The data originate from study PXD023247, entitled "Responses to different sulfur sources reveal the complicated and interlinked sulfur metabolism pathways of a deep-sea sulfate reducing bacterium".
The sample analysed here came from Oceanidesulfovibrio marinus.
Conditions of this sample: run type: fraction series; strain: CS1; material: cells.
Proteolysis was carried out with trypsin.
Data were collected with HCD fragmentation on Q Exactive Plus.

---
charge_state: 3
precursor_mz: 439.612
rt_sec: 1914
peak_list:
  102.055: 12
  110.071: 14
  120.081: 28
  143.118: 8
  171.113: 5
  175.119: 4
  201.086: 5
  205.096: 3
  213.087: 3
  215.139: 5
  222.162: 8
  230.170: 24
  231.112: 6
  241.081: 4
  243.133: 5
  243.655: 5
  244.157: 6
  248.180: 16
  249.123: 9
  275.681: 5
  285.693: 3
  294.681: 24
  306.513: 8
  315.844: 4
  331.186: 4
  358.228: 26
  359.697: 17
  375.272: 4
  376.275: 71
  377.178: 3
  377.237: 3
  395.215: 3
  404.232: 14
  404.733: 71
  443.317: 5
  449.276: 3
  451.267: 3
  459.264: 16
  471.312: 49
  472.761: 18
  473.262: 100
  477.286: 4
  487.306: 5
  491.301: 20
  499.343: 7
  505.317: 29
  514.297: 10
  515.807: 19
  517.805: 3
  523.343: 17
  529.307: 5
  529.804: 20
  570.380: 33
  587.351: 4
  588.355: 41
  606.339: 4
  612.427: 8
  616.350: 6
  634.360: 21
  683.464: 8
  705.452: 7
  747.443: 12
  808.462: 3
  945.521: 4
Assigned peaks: 376.275 y1, 505.317 y2, 634.360 y3, 747.443 y4, 358.228 b1, 471.312 b2, 570.380 b3, 683.464 b4, 487.306 y2-H2O, 244.157 y2-H2O 2+, 616.350 y3-H2O, 443.317 a2, 102.055 imm E, 230.170 tag ion
Plausible peptides:
1. (tmt)-QIVLEEK(tmt), high, 99%
Mods: a TMT 6/10/11-plex tag on the N-terminus and a TMT 6/10/11-plex tag on K7
Molecular formula: C54[13C]8H107N11[15N]2O17
Calculated mass: 1315.8117 Da
Matched intensity: 34%
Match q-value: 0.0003
Observed mass: 1315.814 Da
Stretches of unproven order: none